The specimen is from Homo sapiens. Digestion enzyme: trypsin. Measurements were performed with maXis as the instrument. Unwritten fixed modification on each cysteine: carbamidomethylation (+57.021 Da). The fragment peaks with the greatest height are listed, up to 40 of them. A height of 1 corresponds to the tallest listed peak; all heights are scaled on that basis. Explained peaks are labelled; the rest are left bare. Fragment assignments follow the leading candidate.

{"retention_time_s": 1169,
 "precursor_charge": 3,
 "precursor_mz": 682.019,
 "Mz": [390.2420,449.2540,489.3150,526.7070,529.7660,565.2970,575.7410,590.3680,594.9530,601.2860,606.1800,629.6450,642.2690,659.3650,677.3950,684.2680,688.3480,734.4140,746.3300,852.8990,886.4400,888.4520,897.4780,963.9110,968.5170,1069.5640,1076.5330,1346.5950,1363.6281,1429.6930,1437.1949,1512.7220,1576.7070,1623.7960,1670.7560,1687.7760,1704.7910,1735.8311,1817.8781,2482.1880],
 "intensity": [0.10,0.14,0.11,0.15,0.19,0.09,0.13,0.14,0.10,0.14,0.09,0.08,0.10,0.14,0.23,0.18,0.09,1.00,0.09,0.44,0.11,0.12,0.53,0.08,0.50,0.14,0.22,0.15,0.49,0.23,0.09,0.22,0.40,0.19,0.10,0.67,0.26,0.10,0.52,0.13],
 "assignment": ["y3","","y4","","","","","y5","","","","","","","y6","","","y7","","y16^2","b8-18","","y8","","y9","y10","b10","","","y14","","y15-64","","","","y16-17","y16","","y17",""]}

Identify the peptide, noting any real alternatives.
LLLQM[Oxidation]DSSATAYGSTVSKR (99%)

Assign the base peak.
m/z 734.4140 is y7: the last 7 residues (GSTVSKR), charge 1+.

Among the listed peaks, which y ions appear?
y3, y4, y5, y6, y7, y8, y9, y10, y14, y16 and y17.

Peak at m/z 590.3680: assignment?
m/z 590.3680 represents y5, namely the last 5 residues (TVSKR), charge 1+.

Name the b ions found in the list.
b10.